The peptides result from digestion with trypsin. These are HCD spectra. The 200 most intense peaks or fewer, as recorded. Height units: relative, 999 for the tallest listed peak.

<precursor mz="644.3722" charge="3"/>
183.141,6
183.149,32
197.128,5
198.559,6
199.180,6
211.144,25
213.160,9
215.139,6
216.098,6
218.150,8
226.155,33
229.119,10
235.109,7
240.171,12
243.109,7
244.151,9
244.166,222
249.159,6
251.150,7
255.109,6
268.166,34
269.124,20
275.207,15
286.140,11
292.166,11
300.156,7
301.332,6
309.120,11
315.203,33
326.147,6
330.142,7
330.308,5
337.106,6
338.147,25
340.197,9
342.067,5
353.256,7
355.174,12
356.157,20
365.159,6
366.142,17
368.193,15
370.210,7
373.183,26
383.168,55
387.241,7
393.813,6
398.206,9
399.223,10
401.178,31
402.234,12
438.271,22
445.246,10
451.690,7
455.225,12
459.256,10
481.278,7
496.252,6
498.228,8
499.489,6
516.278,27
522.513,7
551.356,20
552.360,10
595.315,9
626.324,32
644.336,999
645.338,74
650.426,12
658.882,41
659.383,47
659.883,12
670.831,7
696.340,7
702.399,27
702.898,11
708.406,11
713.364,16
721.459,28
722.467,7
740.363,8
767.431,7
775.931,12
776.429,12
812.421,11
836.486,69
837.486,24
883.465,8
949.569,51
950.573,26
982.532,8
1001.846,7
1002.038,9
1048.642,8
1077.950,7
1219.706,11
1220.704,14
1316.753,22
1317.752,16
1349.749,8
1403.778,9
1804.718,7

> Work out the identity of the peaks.
y2 +KK 275.207, y3 +Y 438.271, y4 +L 551.356, y5 +V 650.426, y6 +A 721.459, y7 +D 836.486, y8 +I 949.569, y9 +V 1048.642, y11 +GN 1219.706, y12 +P 1316.753, y12++ 658.882, y13 +S 1403.778, y13++ 702.399, y14++ +F 775.931, b3 +IGP 268.166, b9 883.465, b10 +V 982.532, a3 240.171, int(PGN) 269.124, int(DAV) 286.140, int(SPGN) 356.157, int(PGNV) 368.193, int(VIDA) 399.223, int(PLFS) 445.246, int(PGNVI) 481.278, y4 isotope 552.360, y12++ isotope 659.383, y12++ 2nd isotope 659.883, y13++ isotope 702.898, y6 isotope 722.467, y14++ isotope 776.429, y7 isotope 837.486, y8 isotope 950.573, y11 isotope 1220.704, y12 isotope 1317.752

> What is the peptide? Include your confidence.
IGPLFSPGNVIDAVLYKK 99%
Apparently also in the isolation window: IDAADTPAELVELVYASR/3 at m/z 645.00, with b2 229.119, b3 300.156, y4 496.252, y5 595.315, y6 708.406